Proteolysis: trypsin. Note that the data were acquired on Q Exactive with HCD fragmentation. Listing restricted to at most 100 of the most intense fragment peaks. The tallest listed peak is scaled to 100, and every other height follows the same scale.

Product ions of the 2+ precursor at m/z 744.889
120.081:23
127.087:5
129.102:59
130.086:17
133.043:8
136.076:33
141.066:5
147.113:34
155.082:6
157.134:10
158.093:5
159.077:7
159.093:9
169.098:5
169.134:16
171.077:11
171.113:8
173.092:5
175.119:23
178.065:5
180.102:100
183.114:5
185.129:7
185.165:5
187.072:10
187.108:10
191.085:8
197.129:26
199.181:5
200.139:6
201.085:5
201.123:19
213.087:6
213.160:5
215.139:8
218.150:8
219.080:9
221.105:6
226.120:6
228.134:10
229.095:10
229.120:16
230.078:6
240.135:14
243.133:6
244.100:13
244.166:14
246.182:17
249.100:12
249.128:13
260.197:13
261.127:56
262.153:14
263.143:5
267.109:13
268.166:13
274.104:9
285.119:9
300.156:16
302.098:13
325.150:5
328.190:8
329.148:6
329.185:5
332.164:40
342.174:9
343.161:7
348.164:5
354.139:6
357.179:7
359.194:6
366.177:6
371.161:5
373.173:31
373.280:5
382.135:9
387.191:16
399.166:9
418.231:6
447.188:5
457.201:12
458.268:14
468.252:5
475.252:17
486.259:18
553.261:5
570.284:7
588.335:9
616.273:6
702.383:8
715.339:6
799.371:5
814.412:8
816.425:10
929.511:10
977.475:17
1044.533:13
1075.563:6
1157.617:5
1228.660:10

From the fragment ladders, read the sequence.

For the precursor at m/z 744.889 in charge state 2+, the neutral mass is 1487.763 Da.

y-ion series, C-terminus onward, starting at 19.018 (water plus a proton):
y1 147.113: +128.095 = K
y2 246.182: +99.069 = V
y4 475.252: +229.070 = a gap that fits D + N (order open)
y5 588.335: +113.083 = L/I
y6 702.383: +114.048 = N
y7 816.425: +114.042 = N
y8 929.511: +113.086 = L/I
y9 1044.533: +115.022 = D
y10 1157.617: +113.084 = L/I
y11 1228.660: +71.043 = A
MH+ exceeds the last y ion by 260.11, corresponding to a gap that fits L/I + M(+15.99), or P + Y (order open)

b series from the N-terminal end, starting value H+ (1.007):
b2 261.127: +260.120 = a gap that fits L/I + M(+15.99), or P + Y (order open)
b3 332.164: +71.037 = A

Reading, N- to C-terminus: [260.120 Da]ALDLNNL[229.070 Da]VK (unresolved stretches are given as masses). L is written for L/I.

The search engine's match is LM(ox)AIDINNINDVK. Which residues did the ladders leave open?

260.120 Da is LM(ox), whose residues add up to 260.119.
229.070 Da is ND, whose residues add up to 229.070.
The whole peptide comes to 1487.765 Da, against 1487.763 measured.

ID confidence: confident
Peaks accounted for: 129.10 y1-H2O, 130.09 y1-NH3, 147.11 y1, 197.13 b2-CH4SO, 246.18 y2, 261.13 b2, 268.17 b3-CH4SO, 300.16 internal AID, 329.15 internal NDV, 332.16 b3, 343.16 internal DIN, 447.19 internal M(ox)AID, 457.20 internal DINN, 475.25 y4, 588.34 y5, 702.38 y6, 816.43 y7, 929.51 y8, 1044.53 y9, 1157.62 y10, 1228.66 y11